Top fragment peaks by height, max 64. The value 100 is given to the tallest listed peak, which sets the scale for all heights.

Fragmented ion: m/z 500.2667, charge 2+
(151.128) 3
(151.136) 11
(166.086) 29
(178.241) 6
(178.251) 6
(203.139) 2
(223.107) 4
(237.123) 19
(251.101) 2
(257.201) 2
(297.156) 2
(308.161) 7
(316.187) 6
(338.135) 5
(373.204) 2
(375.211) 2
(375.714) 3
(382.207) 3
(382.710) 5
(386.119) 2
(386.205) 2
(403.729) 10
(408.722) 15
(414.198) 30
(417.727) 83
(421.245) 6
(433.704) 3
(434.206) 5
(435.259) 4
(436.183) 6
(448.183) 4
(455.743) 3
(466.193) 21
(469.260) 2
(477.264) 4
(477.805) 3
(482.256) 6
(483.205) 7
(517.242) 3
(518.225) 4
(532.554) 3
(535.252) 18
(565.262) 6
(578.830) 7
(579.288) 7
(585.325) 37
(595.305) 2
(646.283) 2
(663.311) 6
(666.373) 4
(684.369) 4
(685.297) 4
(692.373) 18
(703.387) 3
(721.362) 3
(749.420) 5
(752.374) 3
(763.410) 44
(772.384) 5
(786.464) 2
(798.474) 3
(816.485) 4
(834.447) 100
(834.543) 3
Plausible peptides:
* ARTSYLAAF	99%
Mods: none | Molecular formula: C46H70N12O13 | Theoretical neutral mass: 998.5185 Da | Protein: Membralin (TMEM259, Q4ZIN3) | Residues: 300-308 | Protein's organism: Homo sapiens | Precursor neutral mass: 998.519 Da | Order taken from the database: A1-R2, T3-Y5
Annotation:
166.086 y1
223.107 internal-SY-CO
237.123 y2
251.101 internal-SY
308.161 y3
373.204 b7-H2O++
382.207 b7++
408.722 b8-H2O++
417.727 b8++
421.245 y4
455.743 y8-H2O++
579.288 b5
692.373 b6
763.410 b7
772.384 y7
834.447 b8

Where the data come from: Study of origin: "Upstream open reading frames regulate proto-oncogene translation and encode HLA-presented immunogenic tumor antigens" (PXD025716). This one is from Homo sapiens. HLA class I immunoaffinity purification with pan-HLA antibody W6/32 from CD34-enriched progenitor cells; peptides separated on 25 cm PepMap nano-LC column, 90 min gradient, Orbitrap Fusion Lumos, data-dependent top-speed CID, m/z 400–650. Conditions of this sample: material: CD34-enriched hematopoietic progenitor cells from mobilized blood; clinical group: benign (no hematological malignancy); extract: HLA class I peptides (W6/32 immunoaffinity); method: nano-LC-MS/MS, Orbitrap Fusion Lumos, CID, positive. Enzyme field: none; sample not digested. The method of fragmentation was CID.